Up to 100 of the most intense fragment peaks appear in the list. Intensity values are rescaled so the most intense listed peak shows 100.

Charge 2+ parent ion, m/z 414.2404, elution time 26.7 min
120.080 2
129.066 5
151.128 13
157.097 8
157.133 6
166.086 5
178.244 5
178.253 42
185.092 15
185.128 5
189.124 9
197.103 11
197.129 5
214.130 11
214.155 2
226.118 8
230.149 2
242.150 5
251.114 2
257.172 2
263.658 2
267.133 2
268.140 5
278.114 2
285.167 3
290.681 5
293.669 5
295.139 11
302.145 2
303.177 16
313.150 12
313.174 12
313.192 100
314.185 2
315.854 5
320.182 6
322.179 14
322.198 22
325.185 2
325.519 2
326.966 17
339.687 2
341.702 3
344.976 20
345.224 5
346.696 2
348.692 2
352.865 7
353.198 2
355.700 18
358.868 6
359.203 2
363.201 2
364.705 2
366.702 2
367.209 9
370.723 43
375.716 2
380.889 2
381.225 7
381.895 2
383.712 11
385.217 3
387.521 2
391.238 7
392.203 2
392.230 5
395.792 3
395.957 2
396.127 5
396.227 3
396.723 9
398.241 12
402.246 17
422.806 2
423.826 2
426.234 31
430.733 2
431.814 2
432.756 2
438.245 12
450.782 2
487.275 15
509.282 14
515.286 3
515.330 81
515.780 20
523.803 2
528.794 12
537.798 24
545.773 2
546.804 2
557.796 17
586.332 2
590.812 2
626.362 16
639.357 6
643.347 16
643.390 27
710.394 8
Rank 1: SPQLGRAV, probability 0.99
Modified residues: none; Formula: C35H62N12O11; Calculated mass: 826.4661 Da; Precursor error: +0.2 ppm; From protein: Mitochondrial cardiolipin hydrolase (PLD6, Q8N2A8); Protein's organism: Homo sapiens; Observed mass: 826.466 Da; Order not shown by the fragments: none
Fragment ions:
a_2: 157.097
b_2: 185.092
y_2: 189.124
internal-GRA: 285.167
b_3-H2O: 295.139
b_3: 313.150
b_6²⁺: 320.182
y_6²⁺: 322.198
y_3: 345.224
b_7-H2O²⁺: 346.696
b_7²⁺: 355.700
y_7²⁺: 370.723
y_4-NH3: 385.217
a_4: 398.241
y_4: 402.246
b_4: 426.234
y_5: 515.330
y_6-NH3: 626.362
b_6: 639.357
y_6: 643.390
b_7: 710.394

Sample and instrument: Organism: Homo sapiens. Conditions of this sample: strain: JY cell line. The peptides went into the measurement without being digested by a protease. Dissociation method: CID.